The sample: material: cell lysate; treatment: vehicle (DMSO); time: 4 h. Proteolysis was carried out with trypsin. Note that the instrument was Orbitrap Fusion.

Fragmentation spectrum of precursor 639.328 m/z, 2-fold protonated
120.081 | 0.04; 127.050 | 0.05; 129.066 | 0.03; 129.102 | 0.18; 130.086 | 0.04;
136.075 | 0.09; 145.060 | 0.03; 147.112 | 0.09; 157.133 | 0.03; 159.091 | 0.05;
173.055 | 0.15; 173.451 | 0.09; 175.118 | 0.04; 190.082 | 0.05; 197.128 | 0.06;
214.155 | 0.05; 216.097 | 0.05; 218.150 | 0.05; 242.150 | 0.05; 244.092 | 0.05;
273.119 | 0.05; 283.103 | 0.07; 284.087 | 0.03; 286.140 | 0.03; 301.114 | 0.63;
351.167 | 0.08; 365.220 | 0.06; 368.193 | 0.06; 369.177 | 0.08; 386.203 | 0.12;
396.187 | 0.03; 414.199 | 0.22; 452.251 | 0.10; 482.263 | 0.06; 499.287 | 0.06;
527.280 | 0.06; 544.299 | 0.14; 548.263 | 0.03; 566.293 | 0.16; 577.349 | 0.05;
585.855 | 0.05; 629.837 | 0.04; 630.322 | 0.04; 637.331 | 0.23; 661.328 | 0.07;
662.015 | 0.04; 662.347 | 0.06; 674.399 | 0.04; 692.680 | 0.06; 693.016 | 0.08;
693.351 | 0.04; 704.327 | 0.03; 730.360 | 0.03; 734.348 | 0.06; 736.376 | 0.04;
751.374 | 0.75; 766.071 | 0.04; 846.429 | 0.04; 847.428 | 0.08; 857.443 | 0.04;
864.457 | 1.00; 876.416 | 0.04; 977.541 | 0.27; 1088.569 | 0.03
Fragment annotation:
mz,ion
147.112,y1 +K
218.150,y2 +A
365.220,y3 +F
452.251,y4 +S
566.293,y5 +N
637.331,y6 +A
751.374,y7 +N
864.457,y8 +L
977.541,y9 +I
173.055,b2 +GD
301.114,b3 +Q
414.199,b4 +I
527.280,b5 +L
129.102,y1-H2O
130.086,y1-NH3
734.348,y7-NH3
847.428,y8-NH3
1088.569,y10-NH3
544.299,y10-H2O++
283.103,b3-H2O
284.087,b3-NH3
396.187,b4-H2O
145.060,a2
273.119,a3
386.203,a4
499.287,a5
630.322,parent-H2O++
214.155,QI-CO internal
216.097,DQ-CO internal
242.150,QI internal
244.092,DQ internal
120.081,imm. F
Best match: GDQILNANSFAK [0.99]
Modified residues: none | Elemental formula: C55H88N16O19 | Theoretical neutral mass: 1276.6412 Da | Matched intensity: 76% | Bonds covered: 10 of 11 | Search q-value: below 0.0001 | Observed mass: 1276.641 Da